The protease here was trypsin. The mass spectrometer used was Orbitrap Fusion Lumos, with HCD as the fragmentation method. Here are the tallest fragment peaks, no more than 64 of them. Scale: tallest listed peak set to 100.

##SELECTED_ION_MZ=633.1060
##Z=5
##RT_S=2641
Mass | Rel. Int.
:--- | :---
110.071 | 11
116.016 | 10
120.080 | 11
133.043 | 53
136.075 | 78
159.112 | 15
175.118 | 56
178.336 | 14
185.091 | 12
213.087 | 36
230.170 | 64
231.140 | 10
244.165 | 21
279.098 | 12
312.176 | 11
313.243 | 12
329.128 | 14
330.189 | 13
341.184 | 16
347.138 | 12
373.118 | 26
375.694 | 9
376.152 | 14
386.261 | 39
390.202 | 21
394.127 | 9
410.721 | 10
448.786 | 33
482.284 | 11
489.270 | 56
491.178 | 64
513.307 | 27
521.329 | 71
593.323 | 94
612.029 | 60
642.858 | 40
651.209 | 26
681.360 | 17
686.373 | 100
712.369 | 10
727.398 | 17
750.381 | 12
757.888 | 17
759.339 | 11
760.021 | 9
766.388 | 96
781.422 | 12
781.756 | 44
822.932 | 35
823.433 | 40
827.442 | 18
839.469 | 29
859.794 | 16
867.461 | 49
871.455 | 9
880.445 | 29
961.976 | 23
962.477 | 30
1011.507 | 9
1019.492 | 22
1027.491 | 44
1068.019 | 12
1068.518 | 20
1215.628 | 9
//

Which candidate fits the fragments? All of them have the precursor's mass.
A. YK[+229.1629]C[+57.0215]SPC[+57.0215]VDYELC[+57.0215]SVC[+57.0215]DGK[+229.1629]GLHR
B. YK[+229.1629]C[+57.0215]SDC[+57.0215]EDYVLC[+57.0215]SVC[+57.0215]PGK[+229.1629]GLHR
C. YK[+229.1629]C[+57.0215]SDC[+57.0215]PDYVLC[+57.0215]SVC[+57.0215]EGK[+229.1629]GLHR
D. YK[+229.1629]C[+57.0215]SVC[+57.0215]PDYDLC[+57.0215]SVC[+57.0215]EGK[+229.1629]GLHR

D, which is YK[+229.1629]C[+57.0215]SVC[+57.0215]PDYDLC[+57.0215]SVC[+57.0215]EGK[+229.1629]GLHR. How many b and y ions does each candidate match? 10 for A, 8 for B, 15 for C and 20 for D.

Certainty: 0.99
Marked peaks:
* 110.071 = immonium H
* 133.043 = immonium C(cam)
* 136.075 = immonium Y
* 175.118 = y1
* 185.091 = internal-PD-CO
* 213.087 = internal-PD
* 230.170 = cleaved tag
* 279.098 = internal-DY
* 312.176 = y2
* 329.128 = internal-C[+57.0215]SV-H2O
* 341.184 = b3++
* 347.138 = internal-C[+57.0215]SV
* 373.118 = internal-C[+57.0215]PD
* 375.694 = b4-H2O++
* 376.152 = internal-PDY
* 394.127 = internal-DYD
* 448.786 = y6++
* 482.284 = y4
* 491.178 = internal-PDYD
* 513.307 = y7++
* 521.329 = b2
* 593.323 = y8++
* 642.858 = y9++
* 681.360 = b3
* 686.373 = y10++
* 750.381 = b4-H2O
* 759.339 = b10++
* 766.388 = y11++
* 822.932 = y12++
* 823.433 = y12++ isotope
* 839.469 = a5
* 867.461 = b5
* 880.445 = y13++
* 961.976 = y14++
* 962.477 = y14++ isotope
* 1019.492 = y15++
* 1027.491 = b6
* 1068.019 = y16++
* 1068.518 = y16++ isotope